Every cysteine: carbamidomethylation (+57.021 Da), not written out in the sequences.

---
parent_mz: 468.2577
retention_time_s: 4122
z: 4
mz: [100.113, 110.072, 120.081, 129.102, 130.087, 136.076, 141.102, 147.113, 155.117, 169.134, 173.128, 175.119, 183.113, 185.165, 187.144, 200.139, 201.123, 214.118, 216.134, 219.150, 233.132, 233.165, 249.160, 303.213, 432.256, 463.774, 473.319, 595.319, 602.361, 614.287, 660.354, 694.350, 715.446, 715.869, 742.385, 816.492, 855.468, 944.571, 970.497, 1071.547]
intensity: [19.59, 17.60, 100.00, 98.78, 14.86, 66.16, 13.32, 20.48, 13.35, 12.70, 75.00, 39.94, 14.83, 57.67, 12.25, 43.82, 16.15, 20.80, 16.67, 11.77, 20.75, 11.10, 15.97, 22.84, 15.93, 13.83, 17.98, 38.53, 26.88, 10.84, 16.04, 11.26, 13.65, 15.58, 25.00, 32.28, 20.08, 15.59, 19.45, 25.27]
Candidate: IVNLGSSKTDLFYERK
How sure: 99%
PTMs: none; Chemical formula: C84H136N22O26; Calculated mass: 1868.9996 Da; Error: +1.1 ppm; Source protein: PHD finger-like domain-containing protein 5A (PHF5A, Q7RTV0); Residues: 88-103; Taxon: Homo sapiens; Precursor neutral mass: 1869.002 Da; Residues the ladder does not order: I1-L4, G5-K8
Interpreted peaks: 147.113 = y1, 303.213 = y2, 432.256 = y3, 595.319 = y4, 742.385 = y5, 855.468 = y6, 970.497 = y7, 1071.547 = y8, 715.869 = y12++, 129.102 = y1-H2O, 130.087 = y1-NH3, 185.165 = a2, 214.118 = int(VN), 216.134 = int(SK), 120.081 = F immonium, 136.076 = Y immonium

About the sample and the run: This one is from Homo sapiens. Conditions of this sample: material: fibroblast cells; treatment: interleukin 1-beta; extract: nuclear protein fraction; method: data-dependent LC-MS/MS, Q Exactive, label-free. Protease for the digest: trypsin. Ions fragmented via HCD.